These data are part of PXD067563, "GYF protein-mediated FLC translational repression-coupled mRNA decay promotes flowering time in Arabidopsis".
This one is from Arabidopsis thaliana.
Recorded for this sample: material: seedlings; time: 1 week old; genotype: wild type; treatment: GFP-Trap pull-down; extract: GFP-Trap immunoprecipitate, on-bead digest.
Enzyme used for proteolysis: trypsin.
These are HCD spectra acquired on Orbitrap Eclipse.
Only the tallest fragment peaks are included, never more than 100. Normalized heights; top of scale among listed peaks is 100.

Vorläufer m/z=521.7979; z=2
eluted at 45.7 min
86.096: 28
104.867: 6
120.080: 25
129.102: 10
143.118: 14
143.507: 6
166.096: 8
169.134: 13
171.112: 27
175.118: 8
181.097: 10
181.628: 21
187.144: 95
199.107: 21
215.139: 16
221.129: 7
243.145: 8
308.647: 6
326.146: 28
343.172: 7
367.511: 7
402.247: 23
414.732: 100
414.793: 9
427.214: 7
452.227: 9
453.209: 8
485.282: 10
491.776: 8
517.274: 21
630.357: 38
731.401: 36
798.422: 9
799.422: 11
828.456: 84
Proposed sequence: TIPTIDLGGR
Confidence: high, 99%
Formula: C45H79N13O15 | Error: -0.6 ppm | Share of listed intensity explained: 70% | Bonds covered: 6 of 9 | Measured neutral mass: 1041.581 Da
What each peak is:
86.10	Imm-L/I
143.12	int(LG-CO)
171.11	int(LG)
175.12	y1
181.10	int(PT-H2O)
187.14	a2
199.11	int(PT)
215.14	b2
402.25	y4
414.73	y8^2
517.27	y5
630.36	y6
731.40	y7
828.46	y8